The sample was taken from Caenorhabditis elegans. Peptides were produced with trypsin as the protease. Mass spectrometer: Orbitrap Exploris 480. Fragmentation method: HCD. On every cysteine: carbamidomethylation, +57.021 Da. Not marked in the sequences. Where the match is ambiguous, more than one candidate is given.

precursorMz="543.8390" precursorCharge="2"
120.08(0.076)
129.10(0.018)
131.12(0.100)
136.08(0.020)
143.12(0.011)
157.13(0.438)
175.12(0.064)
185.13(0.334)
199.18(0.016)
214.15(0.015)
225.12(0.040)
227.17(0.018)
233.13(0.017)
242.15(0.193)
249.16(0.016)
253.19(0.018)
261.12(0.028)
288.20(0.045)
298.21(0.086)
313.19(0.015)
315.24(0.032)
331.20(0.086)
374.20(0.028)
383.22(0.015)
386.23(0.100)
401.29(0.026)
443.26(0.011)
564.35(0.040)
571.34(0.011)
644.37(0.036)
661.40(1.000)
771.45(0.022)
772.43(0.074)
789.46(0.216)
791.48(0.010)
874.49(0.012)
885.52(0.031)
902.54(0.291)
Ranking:
1. AILQPYILR	99%
Chemical formula: C52H87N13O12
Theoretical neutral mass: 1085.6597 Da
Precursor error: +3.4 ppm
Backbone bonds with an ion: 7 of 8
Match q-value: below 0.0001
Source protein: SWI/SNF-related matrix-associated actin-dependent regulator of chromatin subfamily A containing DEAD/H box 1 homolog (smrd-1, G5EDG2)
Protein positions: 615-623
Protein's organism: Caenorhabditis elegans
Neutral mass: 1085.663 Da
Order not shown by the fragments: A1-I2
What each peak is:
m/z 175.12: y1
m/z 288.20: y2
m/z 401.29: y3
m/z 564.35: y4
m/z 661.40: y5
m/z 331.20: y5^2+
m/z 789.46: y6
m/z 902.54: y7
m/z 185.13: b2
m/z 298.21: b3
m/z 644.37: y5-NH3
m/z 772.43: y6-NH3
m/z 885.52: y7-NH3
m/z 443.26: y7-NH3^2+
m/z 157.13: a2
m/z 199.18: internal-IL-CO
m/z 214.15: internal-LQ-CO
m/z 227.17: internal-IL
m/z 233.13: internal-PY-CO
m/z 242.15: internal-LQ
m/z 261.12: internal-PY
m/z 374.20: internal-PYI
m/z 136.08: Y immonium